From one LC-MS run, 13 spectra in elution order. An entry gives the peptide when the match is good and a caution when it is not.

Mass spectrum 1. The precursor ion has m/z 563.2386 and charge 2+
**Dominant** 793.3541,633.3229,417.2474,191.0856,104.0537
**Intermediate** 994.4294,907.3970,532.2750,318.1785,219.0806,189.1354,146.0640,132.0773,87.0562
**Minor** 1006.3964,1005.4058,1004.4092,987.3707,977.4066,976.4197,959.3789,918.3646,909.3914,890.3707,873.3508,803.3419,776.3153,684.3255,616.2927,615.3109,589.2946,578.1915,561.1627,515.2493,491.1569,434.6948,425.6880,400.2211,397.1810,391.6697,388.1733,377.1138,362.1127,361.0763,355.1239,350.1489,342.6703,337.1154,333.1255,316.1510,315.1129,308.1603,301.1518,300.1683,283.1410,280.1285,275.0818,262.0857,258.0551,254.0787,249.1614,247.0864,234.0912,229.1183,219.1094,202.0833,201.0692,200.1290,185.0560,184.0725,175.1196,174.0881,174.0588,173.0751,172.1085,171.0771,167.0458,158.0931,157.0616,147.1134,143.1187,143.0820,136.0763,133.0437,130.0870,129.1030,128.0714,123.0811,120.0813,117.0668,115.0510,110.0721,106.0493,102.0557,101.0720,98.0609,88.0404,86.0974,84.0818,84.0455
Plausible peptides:
  MSNC[Carbamidomethyl]TDVER[Methyl] [65%]
  MSNC[Carbamidomethyl]TDVE[Methyl]R [20%]
The doubt is over which residue is modified.
Ion assignments for the first candidate:
84.0455,E-H2O immonium
87.0562,N immonium
88.0404,D immonium
102.0557,E immonium
104.0537,M immonium
133.0437,C(cam) immonium
172.1085,y1-NH3
174.0881,internal SN-CO
184.0725,internal SN-H2O
189.1354,y1
191.0856,a2
201.0692,b2-H2O
202.0833,internal SN
219.0806,b2
229.1183,internal VE
234.0912,internal C[Carbamidomethyl]T-CO
247.0864,internal NC[Carbamidomethyl]-CO
262.0857,internal C[Carbamidomethyl]T
275.0818,internal NC[Carbamidomethyl]
300.1683,y2-H2O
301.1518,y2-NH3
308.1603,y5-H2O++
315.1129,b3-H2O
316.1510,internal TDV
318.1785,y2
333.1255,b3
362.1127,internal SNC[Carbamidomethyl]
377.1138,internal C[Carbamidomethyl]TD
388.1733,y6-H2O++
397.1810,y6++
400.2211,y3-NH3
417.2474,y3
491.1569,internal NC[Carbamidomethyl]TD
515.2493,y4-NH3
532.2750,y4
615.3109,y5-H2O
616.2927,y5-NH3
633.3229,y5
793.3541,y6
890.3707,y7-NH3
907.3970,y7
976.4197,y8-H2O
977.4066,y8-NH3
994.4294,y8

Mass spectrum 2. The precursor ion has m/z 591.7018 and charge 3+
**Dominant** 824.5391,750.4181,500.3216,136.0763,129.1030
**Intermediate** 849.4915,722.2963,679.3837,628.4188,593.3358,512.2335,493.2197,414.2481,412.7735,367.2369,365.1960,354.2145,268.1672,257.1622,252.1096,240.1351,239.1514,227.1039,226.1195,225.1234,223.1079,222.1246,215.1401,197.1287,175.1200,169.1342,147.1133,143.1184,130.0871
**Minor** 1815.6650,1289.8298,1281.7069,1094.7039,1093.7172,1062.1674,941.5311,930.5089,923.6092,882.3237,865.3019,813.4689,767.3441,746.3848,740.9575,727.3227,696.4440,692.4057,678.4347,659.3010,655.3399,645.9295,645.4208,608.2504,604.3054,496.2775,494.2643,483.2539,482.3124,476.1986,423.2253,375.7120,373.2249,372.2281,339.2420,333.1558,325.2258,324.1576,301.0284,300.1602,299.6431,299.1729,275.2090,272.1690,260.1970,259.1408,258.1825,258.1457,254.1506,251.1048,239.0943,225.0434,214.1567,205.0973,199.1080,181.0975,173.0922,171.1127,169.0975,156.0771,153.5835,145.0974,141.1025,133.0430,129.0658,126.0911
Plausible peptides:
  KQPEPVAVVPVKPQKK picked at isotope +1 [99%]
Ion assignments:
129.1030,y1-H2O
130.0871,y1-NH3
147.1133,y1
169.0975,b3-NH3++
239.1514,b2-H2O
240.1351,b2-NH3
257.1622,b2
258.1825,y2-NH3
268.1672,internal PVA
275.2090,y2
324.1576,internal PEP
325.2258,internal PVK
354.2145,b3
367.2369,internal PVAV
375.7120,b7++
412.7735,y7++
423.2253,internal PEPV
482.3124,y4-H2O
483.2539,b4
494.2643,internal PEPVA
500.3216,y4
593.3358,internal PEPVAV
628.4188,y5
645.4208,y12++
678.4347,internal PVKPQK
679.3837,b6
750.4181,b7
824.5391,y7
849.4915,b8
923.6092,y8
1093.7172,y10
1289.8298,y12

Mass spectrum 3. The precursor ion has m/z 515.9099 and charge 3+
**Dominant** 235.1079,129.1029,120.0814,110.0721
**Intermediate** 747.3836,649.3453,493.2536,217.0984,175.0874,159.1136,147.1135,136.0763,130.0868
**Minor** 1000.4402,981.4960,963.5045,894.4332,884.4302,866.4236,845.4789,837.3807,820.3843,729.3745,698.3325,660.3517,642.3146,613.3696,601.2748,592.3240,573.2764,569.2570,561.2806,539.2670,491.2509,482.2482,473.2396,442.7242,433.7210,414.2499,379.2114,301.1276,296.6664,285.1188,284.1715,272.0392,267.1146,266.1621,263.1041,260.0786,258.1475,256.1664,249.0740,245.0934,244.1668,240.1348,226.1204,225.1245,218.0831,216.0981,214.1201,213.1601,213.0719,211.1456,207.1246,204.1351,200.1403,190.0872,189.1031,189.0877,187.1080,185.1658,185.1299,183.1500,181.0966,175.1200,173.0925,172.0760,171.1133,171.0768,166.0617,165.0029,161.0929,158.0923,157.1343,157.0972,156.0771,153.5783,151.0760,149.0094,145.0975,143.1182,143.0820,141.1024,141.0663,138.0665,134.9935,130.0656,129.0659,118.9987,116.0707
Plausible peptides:
  DFSTNPHSVNYHK [99%]
Ion assignments:
110.0721,H immonium
120.0814,F immonium
129.1029,y1-H2O
130.0868,y1-NH3
136.0763,Y immonium
147.1135,y1
159.1136,internal SV-CO
161.0929,internal ST-CO
171.0768,internal ST-H2O
187.1080,internal SV
189.0877,internal ST
214.1201,internal VN
216.0981,internal TN
235.1079,a2
245.0934,b2-H2O
263.1041,b2
266.1621,y2-H2O
284.1715,y2
433.7210,y7-H2O++
442.7242,y7++
482.2482,y8-H2O++
491.2509,y8++
539.2670,y9-H2O++
561.2806,y4
642.3146,y11++
660.3517,y5
698.3325,internal PHSVNY
729.3745,y6-H2O
747.3836,y6
866.4236,y7-H2O
981.4960,y8

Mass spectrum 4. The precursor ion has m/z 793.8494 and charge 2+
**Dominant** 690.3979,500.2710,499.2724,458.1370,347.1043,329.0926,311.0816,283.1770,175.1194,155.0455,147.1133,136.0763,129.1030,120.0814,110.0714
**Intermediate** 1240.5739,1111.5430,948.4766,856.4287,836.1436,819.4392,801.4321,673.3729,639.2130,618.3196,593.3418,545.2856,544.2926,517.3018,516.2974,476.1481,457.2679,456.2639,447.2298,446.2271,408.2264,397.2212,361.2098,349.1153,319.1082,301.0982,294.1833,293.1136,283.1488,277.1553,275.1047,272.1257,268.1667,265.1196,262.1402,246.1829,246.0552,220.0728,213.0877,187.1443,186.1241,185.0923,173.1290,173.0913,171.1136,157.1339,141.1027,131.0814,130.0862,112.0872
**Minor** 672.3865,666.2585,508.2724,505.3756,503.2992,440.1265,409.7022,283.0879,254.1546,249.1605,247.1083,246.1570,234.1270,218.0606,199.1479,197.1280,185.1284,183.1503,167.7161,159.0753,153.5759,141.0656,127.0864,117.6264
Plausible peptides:
  [Formyl]-C[Carbamidomethyl]GTEYEEPGKNFK [90%]
Ion assignments:
120.0814,F immonium
129.1030,y1-H2O
130.0862,y1-NH3
131.0814,internal GT-CO
136.0763,Y immonium
141.0656,internal GT-H2O
147.1133,y1
159.0753,internal GT
186.1241,internal GK
218.0606,a2
246.0552,b2
265.1196,internal EY-CO
275.1047,internal EY-H2O
277.1553,y2-NH3
283.1770,internal PGK
293.1136,internal EY
294.1833,y2
319.1082,a3
329.0926,b3-H2O
347.1043,b3
397.2212,internal PGKN
408.2264,y3
458.1370,b4-H2O
476.1481,b4
544.2926,internal PGKNF
593.3418,y5
639.2130,b5
673.3729,y6-NH3
690.3979,y6
801.4321,y7-H2O
819.4392,y7
948.4766,y8
1111.5430,y9
1240.5739,y10

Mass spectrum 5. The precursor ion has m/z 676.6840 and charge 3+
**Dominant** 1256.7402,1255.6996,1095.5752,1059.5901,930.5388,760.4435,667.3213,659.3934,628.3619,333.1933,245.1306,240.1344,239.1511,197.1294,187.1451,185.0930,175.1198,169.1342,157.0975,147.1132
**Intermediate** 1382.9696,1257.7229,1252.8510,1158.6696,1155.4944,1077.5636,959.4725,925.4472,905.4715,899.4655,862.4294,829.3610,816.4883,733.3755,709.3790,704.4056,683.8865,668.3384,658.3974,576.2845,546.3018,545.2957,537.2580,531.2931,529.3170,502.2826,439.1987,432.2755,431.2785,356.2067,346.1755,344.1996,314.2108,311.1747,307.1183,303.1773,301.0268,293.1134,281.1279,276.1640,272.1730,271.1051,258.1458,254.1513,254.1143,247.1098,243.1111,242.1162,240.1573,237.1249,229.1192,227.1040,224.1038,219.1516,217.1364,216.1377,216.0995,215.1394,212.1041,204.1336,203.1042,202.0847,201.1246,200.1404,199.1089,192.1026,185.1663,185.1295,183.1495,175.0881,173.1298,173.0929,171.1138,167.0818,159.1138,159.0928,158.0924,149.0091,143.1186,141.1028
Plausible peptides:
  GGPSGTTSQPVEGLTLDKQR [99%]
Ion assignments:
158.0924,y1-NH3
175.1198,y1
212.1041,b3
216.1377,y3++
224.1038,internal GPS-H2O
242.1162,internal GPS
281.1279,b4-H2O
303.1773,y2
431.2785,y3
439.1987,b6-H2O
546.3018,y4
628.3619,y11++
659.3934,y5
683.8865,y12-NH3++
760.4435,y6
930.5388,y8
1059.5901,y9
1158.6696,y10
1255.6996,y11

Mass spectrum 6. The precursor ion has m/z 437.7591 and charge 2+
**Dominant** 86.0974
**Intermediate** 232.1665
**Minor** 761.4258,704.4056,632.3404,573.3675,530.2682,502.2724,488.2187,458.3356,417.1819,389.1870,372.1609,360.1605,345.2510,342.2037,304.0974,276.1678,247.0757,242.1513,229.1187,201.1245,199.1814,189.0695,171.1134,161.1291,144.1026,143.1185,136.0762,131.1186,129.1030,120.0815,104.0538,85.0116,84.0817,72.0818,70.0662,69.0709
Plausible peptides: no confident match

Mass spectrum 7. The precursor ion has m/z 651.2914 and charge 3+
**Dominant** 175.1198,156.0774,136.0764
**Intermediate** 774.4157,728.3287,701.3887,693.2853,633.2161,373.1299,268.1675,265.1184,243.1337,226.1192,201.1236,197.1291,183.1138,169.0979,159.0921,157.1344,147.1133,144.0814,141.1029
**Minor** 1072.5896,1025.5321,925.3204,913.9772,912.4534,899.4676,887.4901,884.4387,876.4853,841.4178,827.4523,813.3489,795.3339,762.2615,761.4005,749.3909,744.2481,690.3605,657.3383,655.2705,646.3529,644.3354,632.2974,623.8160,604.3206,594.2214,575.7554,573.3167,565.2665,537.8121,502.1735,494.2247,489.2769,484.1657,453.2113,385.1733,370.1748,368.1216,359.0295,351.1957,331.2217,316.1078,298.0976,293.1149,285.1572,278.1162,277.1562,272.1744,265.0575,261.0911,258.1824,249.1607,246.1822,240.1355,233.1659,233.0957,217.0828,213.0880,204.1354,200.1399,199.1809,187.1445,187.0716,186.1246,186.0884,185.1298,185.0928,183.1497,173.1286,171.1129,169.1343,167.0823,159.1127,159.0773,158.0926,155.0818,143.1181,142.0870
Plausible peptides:
  AIKESGYYIYEMEGC[Carbamidomethyl]H picked at isotope +2 [99%]
Ion assignments:
136.0764,Y immonium
156.0774,y1
157.1344,a2
185.1298,b2
187.0716,y3++
285.1572,b6-NH3++
298.0976,y2-H2O
316.1078,y2
373.1299,y3
484.1657,y4-H2O
502.1735,y4
633.2161,y5
744.2481,y6-H2O
749.3909,b7
762.2615,y6
912.4534,b8
925.3204,y7
1025.5321,b9

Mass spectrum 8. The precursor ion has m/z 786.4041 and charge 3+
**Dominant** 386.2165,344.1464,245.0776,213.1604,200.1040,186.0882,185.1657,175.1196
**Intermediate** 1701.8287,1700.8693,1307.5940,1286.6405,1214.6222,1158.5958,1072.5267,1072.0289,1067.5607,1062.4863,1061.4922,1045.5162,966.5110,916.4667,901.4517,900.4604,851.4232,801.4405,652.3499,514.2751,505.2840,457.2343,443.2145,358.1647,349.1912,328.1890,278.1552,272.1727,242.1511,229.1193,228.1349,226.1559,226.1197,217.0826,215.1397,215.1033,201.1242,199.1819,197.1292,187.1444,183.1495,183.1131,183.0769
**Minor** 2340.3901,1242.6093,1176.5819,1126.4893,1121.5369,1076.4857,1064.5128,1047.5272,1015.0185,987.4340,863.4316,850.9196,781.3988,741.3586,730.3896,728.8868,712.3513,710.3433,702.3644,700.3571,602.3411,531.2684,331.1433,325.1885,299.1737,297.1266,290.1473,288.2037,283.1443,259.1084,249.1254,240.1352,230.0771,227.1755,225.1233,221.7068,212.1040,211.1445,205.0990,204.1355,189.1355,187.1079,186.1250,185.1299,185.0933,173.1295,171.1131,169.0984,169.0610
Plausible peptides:
  IVDEVVDENKFTGKEFGVAMK picked at isotope +2 [95%]
Ion assignments:
185.1657,a2
213.1604,b2
228.1349,internal GVA
278.1552,y2
328.1890,b3
344.1464,internal VDE
349.1912,y3
443.2145,internal VDEV
457.2343,b4
505.2840,y5
652.3499,y6
728.8868,y13++
781.3988,y7
850.9196,y15++
851.4232,y15++ 13C
900.4604,y16++
966.5110,y9
1067.5607,y10
1072.0289,y19++
1072.5267,y19++ 13C
1214.6222,y11

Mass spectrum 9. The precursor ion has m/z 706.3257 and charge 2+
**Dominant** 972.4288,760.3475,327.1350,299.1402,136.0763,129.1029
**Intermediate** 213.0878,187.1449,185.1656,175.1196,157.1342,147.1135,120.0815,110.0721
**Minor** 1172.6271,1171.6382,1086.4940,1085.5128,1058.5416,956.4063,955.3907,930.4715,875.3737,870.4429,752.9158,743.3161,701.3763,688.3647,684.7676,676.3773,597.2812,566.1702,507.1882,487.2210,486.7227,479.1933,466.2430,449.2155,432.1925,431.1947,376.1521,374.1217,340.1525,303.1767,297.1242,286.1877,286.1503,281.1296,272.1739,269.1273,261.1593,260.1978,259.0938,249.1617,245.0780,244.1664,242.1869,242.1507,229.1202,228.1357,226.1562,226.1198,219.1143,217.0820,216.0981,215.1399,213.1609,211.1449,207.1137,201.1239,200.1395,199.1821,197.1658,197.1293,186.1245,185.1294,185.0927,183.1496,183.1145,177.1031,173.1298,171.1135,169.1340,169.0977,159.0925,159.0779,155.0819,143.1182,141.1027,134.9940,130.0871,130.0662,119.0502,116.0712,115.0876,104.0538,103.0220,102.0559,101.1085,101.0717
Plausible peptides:
  YYIPDYMYNR[Methyl] [25%]
Ion assignments:
104.0538,M immonium
136.0763,Y immonium
183.1496,internal IP-CO
185.0927,internal PD-CO
211.1449,internal IP
213.0878,internal PD
286.1503,y2-NH3
299.1402,a2
303.1767,y2
327.1350,b2
376.1521,internal PDY
449.2155,y3-NH3
466.2430,y3
486.7227,y7++
597.2812,y4
743.3161,y5-NH3
760.3475,y5
875.3737,y6
972.4288,y7
1085.5128,y8

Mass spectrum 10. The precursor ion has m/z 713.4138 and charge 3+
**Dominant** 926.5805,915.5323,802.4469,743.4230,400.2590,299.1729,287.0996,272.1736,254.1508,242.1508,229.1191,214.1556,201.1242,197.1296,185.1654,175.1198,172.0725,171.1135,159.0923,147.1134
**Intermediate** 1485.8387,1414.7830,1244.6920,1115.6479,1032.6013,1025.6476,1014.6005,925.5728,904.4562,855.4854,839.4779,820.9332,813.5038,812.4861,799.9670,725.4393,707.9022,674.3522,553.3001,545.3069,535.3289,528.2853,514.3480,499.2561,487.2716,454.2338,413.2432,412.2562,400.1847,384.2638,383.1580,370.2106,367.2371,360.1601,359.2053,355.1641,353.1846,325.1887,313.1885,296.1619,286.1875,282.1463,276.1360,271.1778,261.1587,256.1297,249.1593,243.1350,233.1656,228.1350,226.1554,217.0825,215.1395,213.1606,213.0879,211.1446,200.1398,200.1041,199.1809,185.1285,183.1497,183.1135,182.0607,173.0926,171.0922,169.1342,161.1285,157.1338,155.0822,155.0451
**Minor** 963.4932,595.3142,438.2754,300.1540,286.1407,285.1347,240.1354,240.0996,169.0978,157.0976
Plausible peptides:
  AAVGIQIAGLETVIKEQQQK[Methyl] [50%]
Ion assignments:
161.1285,y1
214.1556,a3
228.1350,internal AVG
242.1508,b3
271.1778,y2-H2O
299.1729,b4
313.1885,internal QIA
370.2106,internal QIAG
384.2638,a5
412.2562,b5
528.2853,y4-NH3
545.3069,y4
674.3522,y5
707.9022,y12++
743.4230,y13++
799.9670,y14++
802.4469,y6
855.4854,y15-NH3++
915.5323,y7
1014.6005,y8
1115.6479,y9
1244.6920,y10
1414.7830,y12
1485.8387,y13

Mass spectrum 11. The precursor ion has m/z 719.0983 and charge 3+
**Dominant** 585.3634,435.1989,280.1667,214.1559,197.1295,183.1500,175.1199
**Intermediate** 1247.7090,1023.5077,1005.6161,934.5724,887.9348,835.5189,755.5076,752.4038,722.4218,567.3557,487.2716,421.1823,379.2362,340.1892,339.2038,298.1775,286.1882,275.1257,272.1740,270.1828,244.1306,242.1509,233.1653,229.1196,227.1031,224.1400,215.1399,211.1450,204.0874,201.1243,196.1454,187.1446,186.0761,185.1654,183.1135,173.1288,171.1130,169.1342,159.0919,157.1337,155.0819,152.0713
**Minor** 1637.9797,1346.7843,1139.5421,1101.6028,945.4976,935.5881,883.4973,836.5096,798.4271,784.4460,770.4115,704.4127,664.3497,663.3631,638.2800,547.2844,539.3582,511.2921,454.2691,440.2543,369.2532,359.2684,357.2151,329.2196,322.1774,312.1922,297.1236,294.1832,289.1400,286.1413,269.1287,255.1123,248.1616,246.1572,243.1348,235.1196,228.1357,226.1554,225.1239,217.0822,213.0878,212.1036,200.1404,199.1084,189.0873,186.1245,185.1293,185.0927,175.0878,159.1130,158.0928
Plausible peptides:
  QIPLSVGLVGNAAVIHPELVK picked at isotope +1 [99%]
Ion assignments:
214.1559,a2
224.1400,b2-H2O
225.1239,b2-NH3
242.1509,b2
244.1306,internal SVG
270.1828,internal VGL
280.1667,internal PLS-H2O
298.1775,internal PLS
322.1774,b3-NH3
339.2038,b3
340.1892,internal PEL
357.2151,internal LSVG
359.2684,y3
369.2532,internal VGLV
454.2691,internal PLSVG
567.3557,y5-H2O
585.3634,y5
704.4127,y6-H2O
722.4218,y6
934.5724,y8
1005.6161,y9
1247.7090,y12
1346.7843,y13

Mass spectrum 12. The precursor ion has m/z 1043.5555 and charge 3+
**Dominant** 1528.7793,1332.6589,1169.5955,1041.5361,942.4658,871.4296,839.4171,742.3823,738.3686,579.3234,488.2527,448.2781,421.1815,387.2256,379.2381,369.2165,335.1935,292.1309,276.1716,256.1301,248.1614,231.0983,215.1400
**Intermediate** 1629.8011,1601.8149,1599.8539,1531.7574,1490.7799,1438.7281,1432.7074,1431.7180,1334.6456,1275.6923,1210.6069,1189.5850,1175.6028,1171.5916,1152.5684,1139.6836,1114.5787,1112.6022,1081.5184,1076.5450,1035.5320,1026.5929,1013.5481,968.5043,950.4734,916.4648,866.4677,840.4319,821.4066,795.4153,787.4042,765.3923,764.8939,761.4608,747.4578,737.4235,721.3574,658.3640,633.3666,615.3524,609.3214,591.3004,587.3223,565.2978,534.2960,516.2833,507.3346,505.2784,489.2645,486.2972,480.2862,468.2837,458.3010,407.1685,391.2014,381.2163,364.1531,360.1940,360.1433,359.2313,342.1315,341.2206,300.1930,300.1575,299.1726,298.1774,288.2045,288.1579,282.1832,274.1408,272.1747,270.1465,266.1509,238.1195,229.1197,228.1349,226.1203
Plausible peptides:
  VSSIVFKPPAITEETPVYQVAEYMLSTK picked at isotope +1 [99%]
Ion assignments:
215.1400,internal IT
228.1349,internal QV
231.0983,internal TE
248.1614,y2
256.1301,b3-H2O
266.1509,internal PPA
270.1465,internal SSI-H2O
274.1408,b3
276.1716,internal FK
282.1832,internal PAI
288.1579,internal SSI
292.1309,internal YQ
298.1774,internal TPV
299.1726,internal QVA
300.1575,internal VAE
300.1930,internal SIV
335.1935,y3
342.1315,internal TEE-H2O
359.2313,a4
360.1433,internal TEE
360.1940,internal PVY
364.1531,internal AEY
369.2165,b4-H2O
379.2381,internal PPAI
387.2256,b4
391.2014,internal VYQ
448.2781,y4
458.3010,a5
468.2837,b5-H2O
480.2862,internal PPAIT
486.2972,b5
488.2527,internal PVYQ
579.3234,y5
587.3223,internal PVYQV
615.3524,b6-H2O
633.3666,b6
742.3823,y6
761.4608,b7
764.8939,y13++
765.3923,y13++ 13C
871.4296,y7
942.4658,y8
1026.5929,b10
1041.5361,y9
1139.6836,b11
1152.5684,y10-NH3
1169.5955,y10
1175.6028,y21-NH3++
1332.6589,y11
1431.7180,y12
1528.7793,y13
1599.8539,b15

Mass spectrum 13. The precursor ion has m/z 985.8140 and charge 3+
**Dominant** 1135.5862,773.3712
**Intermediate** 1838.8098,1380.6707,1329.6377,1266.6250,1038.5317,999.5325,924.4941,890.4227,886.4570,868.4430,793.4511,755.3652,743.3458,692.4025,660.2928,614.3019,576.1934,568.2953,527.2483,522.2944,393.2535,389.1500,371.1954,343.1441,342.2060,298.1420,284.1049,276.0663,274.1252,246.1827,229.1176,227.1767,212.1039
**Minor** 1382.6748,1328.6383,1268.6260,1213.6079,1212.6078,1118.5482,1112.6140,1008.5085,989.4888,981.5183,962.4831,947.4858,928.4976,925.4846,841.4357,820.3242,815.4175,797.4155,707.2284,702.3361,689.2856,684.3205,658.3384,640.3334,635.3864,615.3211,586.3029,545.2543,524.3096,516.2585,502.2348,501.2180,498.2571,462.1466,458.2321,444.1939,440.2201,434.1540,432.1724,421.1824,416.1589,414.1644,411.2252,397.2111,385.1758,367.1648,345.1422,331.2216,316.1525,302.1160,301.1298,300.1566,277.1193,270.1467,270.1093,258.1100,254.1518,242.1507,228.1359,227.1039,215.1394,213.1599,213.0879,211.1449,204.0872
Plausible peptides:
  IAADSSIDLILC[Carbamidomethyl]DWNMPNMTGIEFVK picked at isotope +2 [98%]
Ion assignments:
212.1039,internal PN
227.1767,internal LI
229.1176,internal ID
246.1827,y2
258.1100,internal AAD
274.1252,internal LC[Carbamidomethyl]
276.0663,internal C[Carbamidomethyl]D
277.1193,internal EF
298.1420,internal SID-H2O
300.1566,internal GIE
301.1298,internal WN
302.1160,internal DW
316.1525,internal SID
342.2060,internal IDL
343.1441,internal NMP
345.1422,internal AADS
371.1954,b4
389.1500,internal LC[Carbamidomethyl]D
393.2535,y3
416.1589,internal DWN
432.1724,internal WNM
440.2201,b5-H2O
444.1939,internal PNMT
458.2321,b5
462.1466,internal C[Carbamidomethyl]DW
501.2180,internal PNMTG
502.2348,internal ILC[Carbamidomethyl]D
522.2944,y4
527.2483,b6-H2O
545.2543,b6
568.2953,y10++
576.1934,internal C[Carbamidomethyl]DWN
614.3019,internal PNMTGI
635.3864,y5
640.3334,b7-H2O
658.3384,b7
692.4025,y6
755.3652,b8-H2O
773.3712,b8
793.4511,y7
868.4430,b9-H2O
886.4570,b9
924.4941,y8
981.5183,b10-H2O
999.5325,b10
1038.5317,y9
1112.6140,b11
1118.5482,y10-NH3
1135.5862,y10
1266.6250,y11
1380.6707,y12

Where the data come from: Species listed for the study: Candidatus Kuenenia stuttgartensis and Candidatus Brocadia sapporoensis. Bead-beating lysis, TCA precipitation, reduction/alkylation, trypsin digestion, HLB desalting, optional ZIC glycopeptide enrichment or in-gel digestion; nanoLC C18 on Q Exactive Plus, DDA top10 (MS2 17K or 140K resolution). Protease for the digest: trypsin. Fragmentation mode: HCD.